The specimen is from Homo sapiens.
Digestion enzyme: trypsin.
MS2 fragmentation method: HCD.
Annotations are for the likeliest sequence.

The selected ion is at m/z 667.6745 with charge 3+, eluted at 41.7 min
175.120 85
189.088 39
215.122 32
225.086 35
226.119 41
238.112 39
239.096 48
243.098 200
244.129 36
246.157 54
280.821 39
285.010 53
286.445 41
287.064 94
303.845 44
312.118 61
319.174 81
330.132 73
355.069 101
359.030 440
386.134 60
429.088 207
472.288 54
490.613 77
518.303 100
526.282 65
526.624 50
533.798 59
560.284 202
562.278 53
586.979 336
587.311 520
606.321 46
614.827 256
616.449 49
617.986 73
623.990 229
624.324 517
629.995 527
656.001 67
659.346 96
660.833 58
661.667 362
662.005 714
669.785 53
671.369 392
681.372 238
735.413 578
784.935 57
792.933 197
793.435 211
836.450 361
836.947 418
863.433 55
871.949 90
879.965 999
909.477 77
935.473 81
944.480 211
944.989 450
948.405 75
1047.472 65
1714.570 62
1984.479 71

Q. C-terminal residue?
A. Arginine, R.

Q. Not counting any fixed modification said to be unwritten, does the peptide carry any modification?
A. Yes. On the peptide: acetylation on the N-terminus.

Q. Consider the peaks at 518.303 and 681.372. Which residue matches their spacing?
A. The interval measures 163.069 and matches tyrosine (Y), residue mass 163.063.

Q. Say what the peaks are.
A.
- 175.120: y1
- 225.086: b2-18
- 243.098: b2
- 244.129: internal DK
- 312.118: b3-18
- 319.174: y3
- 330.132: b3
- 518.303: y5
- 586.979: y15^3
- 587.311: y15^3 iso1
- 606.321: y10-17^2
- 614.827: y10^2
- 629.995: y16^3
- 660.833: b11^2
- 661.667: parent-18^3
- 662.005: parent-17^3
- 671.369: y11^2
- 681.372: y6
- 735.413: y12^2
- 792.933: y13^2
- 793.435: y13^2 iso1
- 836.450: y14^2
- 836.947: y14^2 iso1
- 879.965: y15^2
- 909.477: y8
- 935.473: y16-18^2
- 944.480: y16^2
- 944.989: y16^2 iso1

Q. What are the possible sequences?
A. [+42.0106]-AESSDKLYRVEYAKSGR
ID confidence: 0.99